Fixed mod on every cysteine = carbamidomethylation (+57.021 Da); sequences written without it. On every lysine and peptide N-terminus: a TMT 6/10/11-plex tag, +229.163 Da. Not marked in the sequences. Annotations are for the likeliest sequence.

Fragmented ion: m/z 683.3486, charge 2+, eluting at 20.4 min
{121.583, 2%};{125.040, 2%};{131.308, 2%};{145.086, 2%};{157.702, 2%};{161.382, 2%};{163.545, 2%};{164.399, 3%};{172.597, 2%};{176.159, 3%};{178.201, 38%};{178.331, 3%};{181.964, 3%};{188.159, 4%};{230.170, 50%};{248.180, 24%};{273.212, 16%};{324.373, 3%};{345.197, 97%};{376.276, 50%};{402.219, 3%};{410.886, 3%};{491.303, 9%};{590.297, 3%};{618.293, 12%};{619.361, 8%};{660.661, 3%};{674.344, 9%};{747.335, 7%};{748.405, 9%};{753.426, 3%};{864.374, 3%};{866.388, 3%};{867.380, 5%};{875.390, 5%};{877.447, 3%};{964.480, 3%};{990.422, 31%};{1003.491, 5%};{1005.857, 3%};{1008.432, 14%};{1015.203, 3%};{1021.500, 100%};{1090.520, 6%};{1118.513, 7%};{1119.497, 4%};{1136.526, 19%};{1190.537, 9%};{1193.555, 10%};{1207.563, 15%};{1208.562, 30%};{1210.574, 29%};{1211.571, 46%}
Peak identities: {"tag ion": 230.170, "b1": 345.197, "y1": 376.276, "b2": 402.219, "y2": 491.303, "a4": 590.297, "b4": 618.293, "y3": 619.361, "parent-H2O^2": 674.344, "b5": 747.335, "y4": 748.405, "b6": 875.390, "y5": 877.447, "y6": 964.480, "b7": 990.422, "y7-H2O": 1003.491, "y7": 1021.500}
What it could be:
* N(+0.98)GSEEQDK [99%]
Formula: C50[13C]8H94N12[15N]2O23
Theoretical neutral mass: 1364.6825 Da
Error: +0.1 ppm
Explained intensity: 55%
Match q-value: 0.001
From protein: Kinectin (Ktn1, Q61595)
Organism: Mus musculus
Neutral mass: 1364.683 Da
Stretches of unproven order: none

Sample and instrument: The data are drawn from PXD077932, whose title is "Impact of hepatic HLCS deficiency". Taxon: Mus musculus. Sample details: run type: fraction series; material: liver; genotype: Hlcs floxed; time: 24 h fasted; tmt mix: eGFP-injected control and iCre-injected Hlcs liver knockout; fraction: 16. enzyme=trypsin. The fragmentation method was HCD, and the measurements were made on Orbitrap Fusion Lumos.